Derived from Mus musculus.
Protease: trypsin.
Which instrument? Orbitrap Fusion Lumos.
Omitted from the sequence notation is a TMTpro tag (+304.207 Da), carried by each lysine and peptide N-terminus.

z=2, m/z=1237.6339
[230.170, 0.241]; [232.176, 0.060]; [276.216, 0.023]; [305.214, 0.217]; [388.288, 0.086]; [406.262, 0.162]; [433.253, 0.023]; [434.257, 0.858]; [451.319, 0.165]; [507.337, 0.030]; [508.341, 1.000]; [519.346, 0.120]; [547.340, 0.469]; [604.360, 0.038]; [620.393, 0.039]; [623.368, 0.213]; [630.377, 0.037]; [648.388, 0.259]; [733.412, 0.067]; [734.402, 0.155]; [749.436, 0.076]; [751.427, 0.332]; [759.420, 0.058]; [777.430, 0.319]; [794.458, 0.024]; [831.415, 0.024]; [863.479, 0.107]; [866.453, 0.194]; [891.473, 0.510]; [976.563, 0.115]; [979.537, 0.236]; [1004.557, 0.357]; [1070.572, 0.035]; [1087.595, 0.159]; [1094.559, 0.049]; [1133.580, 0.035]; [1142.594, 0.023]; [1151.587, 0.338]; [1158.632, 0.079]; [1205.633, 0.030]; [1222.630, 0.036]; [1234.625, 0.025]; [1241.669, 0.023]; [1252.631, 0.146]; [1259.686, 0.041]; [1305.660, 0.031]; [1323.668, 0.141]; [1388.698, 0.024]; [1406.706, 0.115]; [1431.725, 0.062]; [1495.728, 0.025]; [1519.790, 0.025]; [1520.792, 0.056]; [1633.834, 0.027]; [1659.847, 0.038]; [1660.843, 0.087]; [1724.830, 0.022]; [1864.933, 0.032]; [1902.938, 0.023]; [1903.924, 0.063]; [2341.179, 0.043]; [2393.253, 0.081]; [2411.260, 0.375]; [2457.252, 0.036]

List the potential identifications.
EITENLM(ox)ATGDLDQDGK, confident

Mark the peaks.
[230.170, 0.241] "?"; [232.176, 0.060] "?"; [276.216, 0.023] "?"; [305.214, 0.217] "tag ion"; [388.288, 0.086] "?"; [406.262, 0.162] "a1"; [433.253, 0.023] "?"; [434.257, 0.858] "b1"; [451.319, 0.165] "y1"; [507.337, 0.030] "?"; [508.341, 1.000] "y2"; [519.346, 0.120] "a2"; [547.340, 0.469] "b2"; [604.360, 0.038] "?"; [620.393, 0.039] "a3"; [623.368, 0.213] "y3"; [630.377, 0.037] "b3-H2O"; [648.388, 0.259] "b3"; [733.412, 0.067] "y4-H2O"; [734.402, 0.155] "y4-NH3"; [749.436, 0.076] "a4"; [751.427, 0.332] "y4"; [759.420, 0.058] "b4-H2O"; [777.430, 0.319] "b4"; [794.458, 0.024] "?"; [831.415, 0.024] "?"; [863.479, 0.107] "a5"; [866.453, 0.194] "y5"; [891.473, 0.510] "b5"; [976.563, 0.115] "a6"; [979.537, 0.236] "y6"; [1004.557, 0.357] "b6"; [1070.572, 0.035] "?"; [1087.595, 0.159] "b7-CH4SO"; [1094.559, 0.049] "y7"; [1133.580, 0.035] "b7-H2O"; [1142.594, 0.023] "?"; [1151.587, 0.338] "b7"; [1158.632, 0.079] "b8-CH4SO"; [1205.633, 0.030] "precursor-CH4SO²⁺"; [1222.630, 0.036] "b8"; [1234.625, 0.025] "y9-H2O"; [1241.669, 0.023] "?"; [1252.631, 0.146] "y9"; [1259.686, 0.041] "b9-CH4SO"; [1305.660, 0.031] "b9-H2O"; [1323.668, 0.141] "b9"; [1388.698, 0.024] "?"; [1406.706, 0.115] "y11-CH4SO"; [1431.725, 0.062] "b11-CH4SO"; [1495.728, 0.025] "b11"; [1519.790, 0.025] "y12-CH4SO"; [1520.792, 0.056] "?"; [1633.834, 0.027] "y13-CH4SO"; [1659.847, 0.038] "b13-CH4SO"; [1660.843, 0.087] "?"; [1724.830, 0.022] "?"; [1864.933, 0.032] "?"; [1902.938, 0.023] "?"; [1903.924, 0.063] "?"; [2341.179, 0.043] "?"; [2393.253, 0.081] "?"; [2411.260, 0.375] "?"; [2457.252, 0.036] "?"

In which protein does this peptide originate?
Plastin-2 (Lcp1, Q61233), residues 52 to 68.

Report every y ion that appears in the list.
y1, y2, y3, y4, y5, y6, y7 and y9.

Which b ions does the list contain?
b1, b2, b3, b4, b5, b6, b7, b8, b9 and b11.

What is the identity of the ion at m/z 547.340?
The signal at m/z 547.340 is annotated b2: the first 2 residues (EI), charge 1+.